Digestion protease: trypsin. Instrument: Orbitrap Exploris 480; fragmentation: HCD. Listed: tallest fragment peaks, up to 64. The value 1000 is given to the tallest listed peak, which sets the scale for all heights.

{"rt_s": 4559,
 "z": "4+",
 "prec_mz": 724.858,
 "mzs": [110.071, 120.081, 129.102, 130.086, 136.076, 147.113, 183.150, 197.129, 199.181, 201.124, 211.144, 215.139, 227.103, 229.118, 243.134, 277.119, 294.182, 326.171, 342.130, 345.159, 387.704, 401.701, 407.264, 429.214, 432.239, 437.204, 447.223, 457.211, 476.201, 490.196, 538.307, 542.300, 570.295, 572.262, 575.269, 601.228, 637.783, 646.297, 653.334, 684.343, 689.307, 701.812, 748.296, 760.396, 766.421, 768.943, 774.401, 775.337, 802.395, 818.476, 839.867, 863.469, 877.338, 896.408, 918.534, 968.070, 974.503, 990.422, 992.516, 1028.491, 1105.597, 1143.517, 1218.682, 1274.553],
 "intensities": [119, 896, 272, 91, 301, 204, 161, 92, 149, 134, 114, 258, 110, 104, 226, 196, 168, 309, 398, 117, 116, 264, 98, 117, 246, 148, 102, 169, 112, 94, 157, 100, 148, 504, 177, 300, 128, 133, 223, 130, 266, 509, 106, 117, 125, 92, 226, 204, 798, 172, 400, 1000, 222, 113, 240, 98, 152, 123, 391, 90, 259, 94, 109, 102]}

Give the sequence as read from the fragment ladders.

Taking the precursor at m/z 724.858 with its charge of 4+, we get a neutral mass of 2895.403 Da.

The y series is read from the C-terminus and starts from water plus a proton (19.018):
y1 147.113: +128.095 = K
y2 294.182: +147.069 = F
y3 407.264: +113.082 = L/I
y4 538.307: +131.043 = M
y5 653.334: +115.027 = D
y6 766.421: +113.087 = L/I
y7 863.469: +97.048 = P
y8 992.516: +129.047 = E
y9 1105.597: +113.081 = L/I
y10 1218.682: +113.085 = L/I
Spacing between the final y ion and MH+: 1677.73 = residues not identified by this step

b-ion series, N-terminus onward, starting at 1.007 (a proton):
b(n) 476.201: +475.194 = residues not identified by this step
b(n) 575.269: +99.068 = V
b(n) 689.307: +114.038 = perhaps N, or G + G
b(n) 802.395: +113.088 = L/I
b(n) 1028.491: +226.096 = a gap, perhaps E + P
b(n) 1143.517: +115.026 = D
b(n) 1274.553: +131.036 = M

Given the precursor mass, the b ion at 1274.553 and the y ion at 1218.682 break bonds that are 404.18 apart: residues not identified by this step

Reading, N- to C-terminus: <gap 475.194>V<gap 114.038>L<gap 226.096>DM<gap 404.18>LLEPLDMLFK (unresolved stretches are given as masses). I and L are not distinguished.

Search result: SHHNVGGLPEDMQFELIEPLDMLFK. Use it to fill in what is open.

475.194 Da is SHHN, whose residues add up to 475.193.
114.038 Da is GG, whose residues add up to 114.043.
226.096 Da is PE, whose residues add up to 226.095.
404.18 Da is QFE, whose residues add up to 404.170.
Whole peptide: calculated 2895.394 Da, measured 2895.403.

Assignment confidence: confident, 99%
Peak annotations: 147.11 -> y1 | 294.18 -> y2 | 407.26 -> y3 | 538.31 -> y4 | 653.33 -> y5 | 766.42 -> y6 | 863.47 -> y7 | 432.24 -> y7++ | 992.52 -> y8 | 1105.60 -> y9 | 1218.68 -> y10 | 476.20 -> b4 | 575.27 -> b5 | 689.31 -> b7 | 345.16 -> b7++ | 802.40 -> b8 | 401.70 -> b8++ | 1028.49 -> b10 | 1143.52 -> b11 | 572.26 -> b11++ | 1274.55 -> b12 | 637.78 -> b12++ | 701.81 -> b13++ | 839.87 -> b15++ | 896.41 -> b16++ | 129.10 -> y1-H2O | 130.09 -> y1-NH3 | 974.50 -> y8-H2O | 774.40 -> a8 | 183.15 -> LP-CO internal | 201.12 -> LD-CO internal | 211.14 -> LP internal | 215.14 -> EL-CO internal | 227.10 -> PE internal | 229.12 -> LD internal | 243.13 -> EL internal | 277.12 -> FE internal | 326.17 -> PLD internal | 342.13 -> PED internal | 457.21 -> PLDM internal | 570.30 -> PLDML internal | 601.23 -> PEDMQ internal | 748.30 -> PEDMQF internal | 110.07 -> imm. H | 120.08 -> imm. F